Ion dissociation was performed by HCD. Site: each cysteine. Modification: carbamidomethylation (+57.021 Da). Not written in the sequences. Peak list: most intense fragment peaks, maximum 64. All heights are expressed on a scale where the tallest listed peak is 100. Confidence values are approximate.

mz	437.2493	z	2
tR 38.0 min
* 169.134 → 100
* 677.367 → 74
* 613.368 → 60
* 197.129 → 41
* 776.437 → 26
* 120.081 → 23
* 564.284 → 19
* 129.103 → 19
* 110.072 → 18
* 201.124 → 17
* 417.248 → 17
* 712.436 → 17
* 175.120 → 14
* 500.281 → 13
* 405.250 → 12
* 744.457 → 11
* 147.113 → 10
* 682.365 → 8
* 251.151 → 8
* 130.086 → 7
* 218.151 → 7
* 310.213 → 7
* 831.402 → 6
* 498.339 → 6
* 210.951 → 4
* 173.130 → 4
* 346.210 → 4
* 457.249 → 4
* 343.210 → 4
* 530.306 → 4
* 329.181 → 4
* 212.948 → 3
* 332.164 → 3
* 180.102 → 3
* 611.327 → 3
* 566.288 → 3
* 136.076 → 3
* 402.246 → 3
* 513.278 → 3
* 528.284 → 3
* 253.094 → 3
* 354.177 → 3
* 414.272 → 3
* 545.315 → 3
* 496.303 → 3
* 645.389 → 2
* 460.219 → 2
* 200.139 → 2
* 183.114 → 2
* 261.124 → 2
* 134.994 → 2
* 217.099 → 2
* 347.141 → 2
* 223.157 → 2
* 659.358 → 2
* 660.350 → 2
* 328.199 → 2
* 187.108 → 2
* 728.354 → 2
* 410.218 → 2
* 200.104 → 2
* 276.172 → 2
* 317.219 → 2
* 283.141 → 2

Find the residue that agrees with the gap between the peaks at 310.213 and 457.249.
A difference of 147.036 is observed; it matches methionine (M) with oxidation, residue mass 147.035.

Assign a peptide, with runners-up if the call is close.
PVLM(ox)AQAK
Match confidence: 99%
Could also be: nothing close

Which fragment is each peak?
147.113 -> y1 | 218.151 -> y2 | 346.210 -> y3 | 417.248 -> y4 | 564.284 -> y5 | 677.367 -> y6 | 776.437 -> y7 | 197.129 -> b2 | 310.213 -> b3 | 457.249 -> b4 | 528.284 -> b5 | 129.103 -> y1-H2O | 130.086 -> y1-NH3 | 200.139 -> y2-H2O | 201.124 -> y2-NH3 | 328.199 -> y3-H2O | 329.181 -> y3-NH3 | 500.281 -> y5-CH4SO | 613.368 -> y6-CH4SO | 712.436 -> y7-CH4SO | 169.134 -> a2 | 405.250 -> precursor-CH4SO²⁺ | 200.104 -> internal-AQ | 332.164 -> internal-LM(ox)A | 347.141 -> internal-M(ox)AQ

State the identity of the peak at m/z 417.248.
The ion at m/z 417.248 is y4, corresponding to the last 4 residues (AQAK), charge 1+.

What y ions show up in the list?
y1, y2, y3, y4, y5, y6 and y7.

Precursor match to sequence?
Compared with the calculated m/z (437.2468), the error amounts to +5.8 ppm.